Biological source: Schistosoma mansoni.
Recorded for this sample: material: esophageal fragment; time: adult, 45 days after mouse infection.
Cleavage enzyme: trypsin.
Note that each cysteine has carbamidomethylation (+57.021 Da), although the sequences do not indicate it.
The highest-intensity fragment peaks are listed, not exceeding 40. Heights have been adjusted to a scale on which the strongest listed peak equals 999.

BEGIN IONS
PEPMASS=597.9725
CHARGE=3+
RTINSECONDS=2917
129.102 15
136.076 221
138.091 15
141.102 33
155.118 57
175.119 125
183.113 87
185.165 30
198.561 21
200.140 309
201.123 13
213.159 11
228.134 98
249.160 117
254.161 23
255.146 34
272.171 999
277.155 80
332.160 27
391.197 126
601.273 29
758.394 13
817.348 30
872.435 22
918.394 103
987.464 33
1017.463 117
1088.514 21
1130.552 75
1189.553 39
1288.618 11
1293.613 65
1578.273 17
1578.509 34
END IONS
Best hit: NLYLVTTDNGWKDPR (99%)
Calculated monoisotopic mass: 1790.8951 Da
Error: +0.3 ppm
Intensity explained: 79%
Cleavages seen: 10 of 14
Precursor neutral mass: 1790.896 Da
Residues the ladder does not order: N1-L2, G10-D13
Interpreted peaks: 136.076 = immonium Y, 175.119 = y1, 183.113 = VT-H2O internal, 185.165 = LV-CO internal, 200.140 = a2, 201.123 = VT internal, 213.159 = LV internal, 228.134 = b2, 249.160 = LY-CO internal, 254.161 = y2-H2O, 255.146 = y2-NH3, 272.171 = y2, 277.155 = LY internal, 391.197 = b3, 758.394 = y6, 872.435 = y7, 987.464 = y8, 1088.514 = y9, 1189.553 = y10, 1288.618 = y11